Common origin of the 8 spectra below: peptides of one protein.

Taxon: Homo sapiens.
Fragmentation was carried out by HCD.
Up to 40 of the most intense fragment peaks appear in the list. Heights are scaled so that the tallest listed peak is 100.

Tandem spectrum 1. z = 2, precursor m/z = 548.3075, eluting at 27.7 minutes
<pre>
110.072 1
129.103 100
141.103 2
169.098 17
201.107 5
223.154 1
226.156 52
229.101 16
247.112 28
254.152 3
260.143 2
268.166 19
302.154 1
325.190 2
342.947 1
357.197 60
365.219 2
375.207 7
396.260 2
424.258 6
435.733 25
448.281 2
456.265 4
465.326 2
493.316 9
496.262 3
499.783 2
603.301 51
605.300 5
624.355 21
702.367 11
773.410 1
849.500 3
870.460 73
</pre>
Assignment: PKPAVPMKPM
Confidence: firm
What each peak is: y2 247.11; y3 375.21; y5 603.30; y5(2+) 302.15; y6 702.37; y7 773.41; y8 870.46; y8(2+) 435.73; y9(2+) 499.78; b2 226.16; b5 493.32; b8 849.50; y2-18 229.10; y3-18 357.20; PA-28 internal 141.10; PA internal 169.10; MK internal 260.14; PAV internal 268.17; PAVP internal 365.22; KPAV internal 396.26; VPMK internal 456.27; PAVPM internal 496.26; PAVPMK internal 624.36

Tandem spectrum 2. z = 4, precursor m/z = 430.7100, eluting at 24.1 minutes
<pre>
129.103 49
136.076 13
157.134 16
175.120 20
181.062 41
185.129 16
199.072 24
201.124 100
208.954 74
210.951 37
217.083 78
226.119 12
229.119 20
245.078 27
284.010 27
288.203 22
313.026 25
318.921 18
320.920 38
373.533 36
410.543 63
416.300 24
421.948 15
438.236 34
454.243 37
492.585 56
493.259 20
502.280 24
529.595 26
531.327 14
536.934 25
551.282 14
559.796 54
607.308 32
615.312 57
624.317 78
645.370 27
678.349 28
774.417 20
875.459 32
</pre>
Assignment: DEDLEDKTENDKIR
Confidence: good
What each peak is: y1 175.12; y2 288.20; y3 416.30; y4 531.33; y5 645.37; y6 774.42; y7 875.46; y7(2+) 438.24; y8(2+) 502.28; y9(2+) 559.80; y9(3+) 373.53; y10(2+) 624.32; y11(3+) 454.24; y12(3+) 492.59; b2 245.08; y9-17(2+) 551.28; y10-18(2+) 615.31; a2 217.08; DL-28 internal 201.12; DL internal 229.12

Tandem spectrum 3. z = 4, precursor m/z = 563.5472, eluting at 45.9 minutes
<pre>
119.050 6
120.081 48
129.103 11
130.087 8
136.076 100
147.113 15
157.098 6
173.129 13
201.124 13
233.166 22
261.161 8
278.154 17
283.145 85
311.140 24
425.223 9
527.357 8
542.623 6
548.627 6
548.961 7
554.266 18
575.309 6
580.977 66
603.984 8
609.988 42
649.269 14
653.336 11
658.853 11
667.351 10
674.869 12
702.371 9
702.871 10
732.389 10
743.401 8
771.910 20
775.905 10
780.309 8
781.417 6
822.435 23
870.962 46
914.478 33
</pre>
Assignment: YFISPTGHSLRPLDLEFMK
Confidence: firm
What each peak is: y1 147.11; y2 278.15; y3 425.22; y4 554.27; y5 667.35; y11(2+) 674.87; y12(2+) 743.40; y13(2+) 771.91; y14(2+) 822.44; y14(3+) 548.63; y15(2+) 870.96; y15(3+) 580.98; y16(2+) 914.48; y16(3+) 609.99; b2 311.14; y1-18 129.10; y1-17 130.09; a2 283.15; IS-28 internal 173.13; IS internal 201.12; FI-28 internal 233.17; FI internal 261.16; imm. F 120.08; imm. Y 136.08; y14(3+) iso1 548.96

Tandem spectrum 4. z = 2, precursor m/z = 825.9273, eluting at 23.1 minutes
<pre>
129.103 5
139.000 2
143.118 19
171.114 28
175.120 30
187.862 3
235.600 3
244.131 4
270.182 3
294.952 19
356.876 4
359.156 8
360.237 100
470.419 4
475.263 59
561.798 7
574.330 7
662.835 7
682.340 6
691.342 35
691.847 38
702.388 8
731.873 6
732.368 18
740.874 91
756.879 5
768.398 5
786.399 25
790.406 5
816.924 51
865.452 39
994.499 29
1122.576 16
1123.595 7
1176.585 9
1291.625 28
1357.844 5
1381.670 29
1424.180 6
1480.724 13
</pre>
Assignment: AVVGSDKEYQVN(deam)GKR
Confidence: firm
What each peak is: y1 175.12; y3 360.24; y4 475.26; y5 574.33; y6 702.39; y7 865.45; y8 994.50; y9 1122.58; y9(2+) 561.80; y11(2+) 662.84; y12 1381.67; y12(2+) 691.34; y13 1480.72; y13(2+) 740.87; y14(2+) 790.41; b2 171.11; b3 270.18; b8 786.40; b11 1176.59; b12 1291.63; y12-18(2+) 682.34; y13-18(2+) 731.87; y13-17(2+) 732.37; b8-18 768.40; a2 143.12; parent-18(2+) 816.92; DK internal 244.13; VGSD internal 359.16; y12(2+) iso1 691.85

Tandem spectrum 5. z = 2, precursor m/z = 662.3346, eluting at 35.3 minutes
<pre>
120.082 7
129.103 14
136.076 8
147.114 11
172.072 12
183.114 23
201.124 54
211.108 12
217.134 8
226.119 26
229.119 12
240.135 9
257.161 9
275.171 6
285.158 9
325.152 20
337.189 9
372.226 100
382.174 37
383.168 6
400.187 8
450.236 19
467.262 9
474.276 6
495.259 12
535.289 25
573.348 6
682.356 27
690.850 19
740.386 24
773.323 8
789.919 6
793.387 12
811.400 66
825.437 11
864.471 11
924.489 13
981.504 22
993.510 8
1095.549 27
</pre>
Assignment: EVNGIEFYPQK
Confidence: firm
What each peak is: y1 147.11; y2 275.17; y3 372.23; y4 535.29; y5 682.36; y6 811.40; y7 924.49; y8 981.50; y9 1095.55; b2 229.12; b4 400.19; y1-18 129.10; y2-18 257.16; y6-18 793.39; b2-18 211.11; b3-18 325.15; b4-18 382.17; b5-18 495.26; a2 201.12; NG internal 172.07; PQ internal 226.12; NGI internal 285.16; imm. F 120.08; imm. Y 136.08

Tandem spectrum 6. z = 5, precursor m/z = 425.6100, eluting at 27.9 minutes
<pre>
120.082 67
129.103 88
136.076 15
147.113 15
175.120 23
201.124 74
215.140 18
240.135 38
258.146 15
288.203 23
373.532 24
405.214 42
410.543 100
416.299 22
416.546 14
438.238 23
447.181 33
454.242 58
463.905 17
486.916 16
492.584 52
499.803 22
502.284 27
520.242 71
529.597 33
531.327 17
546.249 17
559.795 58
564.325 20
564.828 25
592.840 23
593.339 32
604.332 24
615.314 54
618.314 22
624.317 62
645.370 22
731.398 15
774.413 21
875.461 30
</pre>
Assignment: KEFDEDLEDKTENDKIR
Confidence: firm
What each peak is: y1 175.12; y2 288.20; y3 416.30; y4 531.33; y5 645.37; y6 774.41; y7 875.46; y7(2+) 438.24; y8(2+) 502.28; y9(2+) 559.80; y9(3+) 373.53; y10(2+) 624.32; y10(3+) 416.55; y11(3+) 454.24; y12(3+) 492.58; b2 258.15; b3 405.21; b4 520.24; y10-18(2+) 615.31; b2-18 240.14; imm. F 120.08

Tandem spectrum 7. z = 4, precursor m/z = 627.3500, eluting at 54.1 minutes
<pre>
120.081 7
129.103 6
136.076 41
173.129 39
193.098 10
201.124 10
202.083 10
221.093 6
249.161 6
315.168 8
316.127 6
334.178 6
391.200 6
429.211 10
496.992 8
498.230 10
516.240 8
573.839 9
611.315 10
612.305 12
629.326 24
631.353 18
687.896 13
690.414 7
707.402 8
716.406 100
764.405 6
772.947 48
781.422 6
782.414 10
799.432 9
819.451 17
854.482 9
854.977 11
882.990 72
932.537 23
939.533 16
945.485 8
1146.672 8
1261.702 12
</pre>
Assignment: SINSNLLGYIGIDTIIEQMRKK
Confidence: firm
What each peak is: y5 690.41; y6 819.45; y7 932.54; y9 1146.67; y9(2+) 573.84; y10 1261.70; y10(2+) 631.35; y11(2+) 687.90; y12(2+) 716.41; y13(2+) 772.95; y14(2+) 854.48; y15(2+) 882.99; y16(2+) 939.53; b2 201.12; b3 315.17; b5 516.24; b6 629.33; b8 799.43; y1-18 129.10; y12-18(2+) 707.40; b5-18 498.23; b6-18 611.32; b6-17 612.31; b8-18 781.42; b8-17 782.41; a2 173.13; GY-28 internal 193.10; NS internal 202.08; GY internal 221.09; NSN internal 316.13; LGY internal 334.18; GYIG internal 391.20; INSN internal 429.21; imm. Y 136.08; y14(2+) iso1 854.98

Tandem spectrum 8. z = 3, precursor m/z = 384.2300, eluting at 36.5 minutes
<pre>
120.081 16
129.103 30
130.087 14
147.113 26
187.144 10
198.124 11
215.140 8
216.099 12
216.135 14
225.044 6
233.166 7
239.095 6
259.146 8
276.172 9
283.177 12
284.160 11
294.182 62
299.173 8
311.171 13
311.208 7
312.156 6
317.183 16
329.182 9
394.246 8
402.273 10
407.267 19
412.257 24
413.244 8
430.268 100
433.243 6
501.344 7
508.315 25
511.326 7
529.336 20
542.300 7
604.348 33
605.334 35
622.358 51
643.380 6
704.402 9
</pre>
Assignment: KSTLVNTLFK
Confidence: good
What each peak is: y1 147.11; y2 294.18; y3 407.27; y4 508.32; y5 622.36; b2 216.14; b3 317.18; b4 430.27; b5 529.34; b6 643.38; y1-18 129.10; y1-17 130.09; y2-18 276.17; y5-18 604.35; y5-17 605.33; y6-17 704.40; b2-18 198.12; b3-18 299.17; b4-18 412.26; b4-17 413.24; b5-18 511.33; a4 402.27; a5 501.34; TL-28 internal 187.14; TL internal 215.14; NT internal 216.10; NTL-18 internal 311.17; NTL internal 329.18; imm. F 120.08

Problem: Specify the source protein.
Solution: Neuronal-specific septin-3 (SEPTIN3, Q9UH03).

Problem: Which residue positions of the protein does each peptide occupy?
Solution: PKPAVPMKPM (23-32), SINSNLLGYIGIDTIIEQMRKK (33-54), KSTLVNTLFK (74-83), YFISPTGHSLRPLDLEFMK (176-194), EVNGIEFYPQK (229-239), KEFDEDLEDKTENDKIR (239-255), DEDLEDKTENDKIR (242-255), AVVGSDKEYQVNGKR (262-276).

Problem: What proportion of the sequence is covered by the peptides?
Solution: 103 of the 358 residues, or 29%.